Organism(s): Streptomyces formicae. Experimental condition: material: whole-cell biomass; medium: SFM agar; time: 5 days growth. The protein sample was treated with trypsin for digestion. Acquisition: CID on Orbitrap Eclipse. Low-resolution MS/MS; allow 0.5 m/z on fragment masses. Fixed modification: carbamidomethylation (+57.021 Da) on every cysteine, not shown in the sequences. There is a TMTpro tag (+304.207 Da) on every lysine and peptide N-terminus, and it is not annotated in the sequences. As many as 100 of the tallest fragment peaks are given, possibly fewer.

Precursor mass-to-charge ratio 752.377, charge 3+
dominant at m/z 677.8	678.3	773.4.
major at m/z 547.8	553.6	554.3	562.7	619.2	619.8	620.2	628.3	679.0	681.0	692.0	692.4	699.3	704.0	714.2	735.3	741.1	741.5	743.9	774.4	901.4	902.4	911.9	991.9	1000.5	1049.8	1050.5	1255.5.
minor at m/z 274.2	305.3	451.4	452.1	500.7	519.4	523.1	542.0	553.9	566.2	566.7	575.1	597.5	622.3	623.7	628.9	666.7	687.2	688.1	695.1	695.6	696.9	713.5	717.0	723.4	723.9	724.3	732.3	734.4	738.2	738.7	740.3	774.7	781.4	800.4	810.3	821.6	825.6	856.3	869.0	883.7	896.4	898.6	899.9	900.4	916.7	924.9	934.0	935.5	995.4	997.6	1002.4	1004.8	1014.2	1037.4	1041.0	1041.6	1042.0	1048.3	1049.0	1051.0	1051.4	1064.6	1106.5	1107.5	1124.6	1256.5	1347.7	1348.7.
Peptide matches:
1. IDPYDESMVQPSSIDVR (prob. 90%)
Modified residues: only the fixed ones
Formula: C91[13C]7H156N22[15N]2O34S
Theoretical neutral mass: 2254.1112 Da
Explained intensity: 28%
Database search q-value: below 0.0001
Protein: dCTP deaminase, dUMP-forming (dcd, A0A291QCJ9)
Location: 19-35
Taxon: Streptomyces formicae
Measured neutral mass: 2254.109 Da
Residues the ladder does not order: I1-D5, P11-I14
Matched peaks: 274.2 -> y2, 773.4 -> y7, 901.4 -> y8, 451.4 -> y8 2+, 1000.5 -> y9, 500.7 -> y9 2+, 566.2 -> y10 2+, 1347.7 -> y12, 1037.4 -> b6, 1255.5 -> b8, 628.3 -> b8 2+, 677.8 -> b9 2+, 934.0 -> b14 2+, 1041.0 -> b16 2+, 1106.5 -> b7-H2O, 619.2 -> b8-H2O 2+, 774.4 -> y7 13C, 1256.5 -> b8 13C